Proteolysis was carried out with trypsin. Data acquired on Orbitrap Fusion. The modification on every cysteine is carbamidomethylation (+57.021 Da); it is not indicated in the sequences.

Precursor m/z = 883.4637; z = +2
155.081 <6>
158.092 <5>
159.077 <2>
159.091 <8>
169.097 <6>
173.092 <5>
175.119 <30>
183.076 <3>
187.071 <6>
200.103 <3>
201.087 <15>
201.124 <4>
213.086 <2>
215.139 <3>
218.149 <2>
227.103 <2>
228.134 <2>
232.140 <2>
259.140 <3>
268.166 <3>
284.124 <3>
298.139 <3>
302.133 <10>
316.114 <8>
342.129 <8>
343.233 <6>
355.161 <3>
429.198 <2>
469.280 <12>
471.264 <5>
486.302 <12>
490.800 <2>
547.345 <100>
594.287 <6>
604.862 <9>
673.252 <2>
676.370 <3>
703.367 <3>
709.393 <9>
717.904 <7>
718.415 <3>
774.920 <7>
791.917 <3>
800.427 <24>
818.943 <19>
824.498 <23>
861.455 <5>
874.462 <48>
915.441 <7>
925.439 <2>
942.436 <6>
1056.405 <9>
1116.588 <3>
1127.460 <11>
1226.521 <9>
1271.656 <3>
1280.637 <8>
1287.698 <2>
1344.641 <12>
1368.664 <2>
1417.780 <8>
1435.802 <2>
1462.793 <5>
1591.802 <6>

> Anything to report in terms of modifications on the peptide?
The answer is no.

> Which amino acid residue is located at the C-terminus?
Arginine, i.e. R.

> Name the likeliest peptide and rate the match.
EAMPEDLRPQIPLTR
Est. probability: 0.99
Lower-ranked matches: none

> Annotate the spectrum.
547.35 y9^2+; 874.46 parent-H2O^2+; 175.12 y1; 824.50 y7; 818.94 y14^2+; 201.09 b2; 486.30 y4; 469.28 y4-NH3; 604.86 y10^2+; 709.39 y12-NH3^2+; 342.13 PED internal; 1280.64 b11; 1417.78 y12-NH3; 717.90 y12^2+; 774.92 y13-NH3^2+; 1591.80 b14; 942.44 b8; 173.09 a2; 158.09 y1-NH3; 259.14 y2-NH3; 183.08 b2-H2O; 215.14 LT internal; 227.10 PE internal; 490.80 y8^2+; 673.25 b6

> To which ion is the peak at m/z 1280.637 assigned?
Assignment for m/z 1280.637: b11, i.e. the first 11 residues (EAMPEDLRPQI), charge 1+.

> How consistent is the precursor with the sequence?
With a calculated m/z of 883.4669, the error comes to -3.6 ppm.